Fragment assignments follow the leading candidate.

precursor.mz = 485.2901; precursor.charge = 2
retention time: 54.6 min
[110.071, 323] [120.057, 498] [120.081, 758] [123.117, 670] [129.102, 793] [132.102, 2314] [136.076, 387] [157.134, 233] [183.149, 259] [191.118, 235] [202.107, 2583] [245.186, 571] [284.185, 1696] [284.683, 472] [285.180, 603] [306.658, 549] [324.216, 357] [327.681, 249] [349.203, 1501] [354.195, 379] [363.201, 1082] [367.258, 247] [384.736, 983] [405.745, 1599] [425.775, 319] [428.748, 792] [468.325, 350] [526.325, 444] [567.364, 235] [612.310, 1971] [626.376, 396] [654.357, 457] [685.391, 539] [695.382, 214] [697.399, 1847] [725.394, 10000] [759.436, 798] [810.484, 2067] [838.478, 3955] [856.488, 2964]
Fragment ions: y1+ 132.102 | y2+ 245.186 | y7+ 759.436 | y8+ 856.488 | y8++ 428.748 | b6+ 654.357 | b6++ 327.681 | b7+ 725.394 | b7++ 363.201 | b8+ 838.478 | b7-H2O++ 354.195 | a2+ 183.149 | a7+ 697.399 | a8+ 810.484 | int(PERASA) 612.310
Rank 1: LPERASAIL (confidence 0.99)
Modifications: none | Molecular formula: C43H76N12O13 | Calculated monoisotopic mass: 968.5655 Da | Precursor error: +0.2 ppm | Backbone bonds with an ion: 5 of 8 | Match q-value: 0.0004 | Protein match: 17-beta-hydroxysteroid dehydrogenase 13 (HSD17B13, Q7Z5P4) | Location: 273-281 | Taxon: Homo sapiens | Neutral mass: 968.566 Da

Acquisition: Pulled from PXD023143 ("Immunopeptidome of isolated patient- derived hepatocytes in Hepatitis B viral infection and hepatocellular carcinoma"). Source organism: Homo sapiens. Recorded for this sample: extract: HLA-I bound peptides (immunoprecipitation). Proteolytic digestion was not part of the sample preparation. Fragmentation: HCD; instrument: Orbitrap Fusion Lumos.